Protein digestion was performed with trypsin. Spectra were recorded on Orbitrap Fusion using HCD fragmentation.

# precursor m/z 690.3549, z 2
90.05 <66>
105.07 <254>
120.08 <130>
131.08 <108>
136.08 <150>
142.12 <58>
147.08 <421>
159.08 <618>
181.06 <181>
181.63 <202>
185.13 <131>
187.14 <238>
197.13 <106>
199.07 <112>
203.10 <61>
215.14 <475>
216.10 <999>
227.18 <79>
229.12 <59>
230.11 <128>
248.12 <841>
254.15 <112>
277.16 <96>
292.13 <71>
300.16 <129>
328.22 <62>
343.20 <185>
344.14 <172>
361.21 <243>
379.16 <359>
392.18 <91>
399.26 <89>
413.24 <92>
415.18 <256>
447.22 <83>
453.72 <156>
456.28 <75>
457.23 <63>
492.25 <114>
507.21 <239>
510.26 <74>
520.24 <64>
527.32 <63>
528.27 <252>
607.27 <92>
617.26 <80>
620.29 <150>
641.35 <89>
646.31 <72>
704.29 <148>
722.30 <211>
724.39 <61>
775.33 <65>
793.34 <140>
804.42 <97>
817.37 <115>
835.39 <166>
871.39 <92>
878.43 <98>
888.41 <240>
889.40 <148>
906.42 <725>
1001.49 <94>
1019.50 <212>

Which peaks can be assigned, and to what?
90.05 y1 +A
147.08 y2 +G
248.12 y3 +T
361.21 y4 +L
216.10 b2 +SQ
379.16 b3 +Y
492.25 b4 +L
607.27 b5 +D
722.30 b6 +D
835.39 b7 +I
906.42 b8 +A
1019.50 b9 +I
230.11 y3-H2O
343.20 y4-H2O
456.28 y5-H2O
527.32 y6-H2O
199.07 b2-NH3
704.29 b6-H2O
817.37 b7-H2O
888.41 b8-H2O
889.40 b8-NH3
1001.49 b9-H2O
878.43 a8
131.08 TG-CO internal
159.08 TG internal
185.13 IA internal
187.14 LT-CO internal
197.13 LT-H2O internal
215.14 LT internal
227.18 IL internal
229.12 LD internal
277.16 YL internal
292.13 QY internal
300.16 DIA internal
328.22 ILT internal
344.14 LDD internal
392.18 YLD internal
399.26 AILT internal
413.24 DIAI internal
415.18 DDIA internal
457.23 LDDI internal
507.21 YLDD internal
520.24 QYLD internal
136.08 imm(Y)

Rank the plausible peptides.
* SQYLDDIAILTGA (prob. 99%)

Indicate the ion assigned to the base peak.
The signal at m/z 216.10 is annotated b2: the first 2 residues (SQ), charge 1+.

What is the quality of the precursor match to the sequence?
The theoretical m/z is 690.3563, which gives an error of -2.0 ppm.

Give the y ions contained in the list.
y1, y2, y3 and y4.

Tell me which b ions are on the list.
b2, b3, b4, b5, b6, b7, b8 and b9.